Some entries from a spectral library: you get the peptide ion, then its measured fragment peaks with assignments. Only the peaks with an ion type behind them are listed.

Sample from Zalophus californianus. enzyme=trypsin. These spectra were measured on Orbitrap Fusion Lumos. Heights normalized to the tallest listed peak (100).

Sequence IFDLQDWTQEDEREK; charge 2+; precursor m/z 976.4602
159.092 8 immonium W
201.124 16 internal DL-CO
229.119 11 internal DL
233.166 40 a2
242.150 11 internal LQ
244.093 12 internal QD
261.161 20 b2
357.178 16 internal DLQ
376.189 100 b3
432.255 22 y3
461.280 7 a4
472.207 8 internal DLQD
489.276 7 b4
504.248 9 internal FDLQ
543.291 6 y4-H2O
561.302 51 y4
676.330 19 y5
805.369 20 y6
933.432 28 y7
1016.469 6 y8-H2O
1017.467 7 y8-H2O isotope
1034.481 67 y8
1202.557 8 y9-H2O
1220.563 71 y9
1317.569 7 y10-H2O
1318.572 12 y10-NH3
1335.588 68 y10
1463.647 35 y11
1576.725 12 y12
1674.740 6 y13-NH3
1691.761 23 y13
Match confidence: 99%